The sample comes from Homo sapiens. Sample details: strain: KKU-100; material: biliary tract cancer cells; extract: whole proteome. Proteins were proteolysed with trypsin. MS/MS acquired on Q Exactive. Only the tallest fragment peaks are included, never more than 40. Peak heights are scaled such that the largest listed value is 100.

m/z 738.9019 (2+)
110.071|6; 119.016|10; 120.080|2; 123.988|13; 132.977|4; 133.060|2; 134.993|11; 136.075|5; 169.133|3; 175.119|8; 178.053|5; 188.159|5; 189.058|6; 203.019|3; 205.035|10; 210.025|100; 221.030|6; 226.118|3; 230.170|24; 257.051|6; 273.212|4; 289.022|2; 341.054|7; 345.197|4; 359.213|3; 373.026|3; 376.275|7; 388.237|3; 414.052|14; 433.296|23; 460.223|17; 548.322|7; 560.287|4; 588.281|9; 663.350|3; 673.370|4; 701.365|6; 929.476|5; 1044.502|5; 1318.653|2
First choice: [TMT6plex]-DDQLLDDGK[TMT6plex], probability 0.99
Mods: a TMT 6/10/11-plex tag on the N-terminus and a TMT 6/10/11-plex tag on K9 | Theoretical neutral mass: 1475.7873 Da | Precursor error: +1.3 ppm | Explained intensity: 33% | Cleavages seen: 8 of 8 | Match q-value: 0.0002 | Observed mass: 1475.789 Da
Identified fragments: y1+ +K[TMT6plex] at 376.28, y2+ +G at 433.30, y3+ +D at 548.32, y4+ +D at 663.35, b1+ +[TMT6plex]-D at 345.20, b2+ +D at 460.22, b3+ +Q at 588.28, b4+ +L at 701.37, b6+ +LD at 929.48, b7+ +D at 1044.50, a3+ at 560.29, a4+ at 673.37, intact tag at 230.17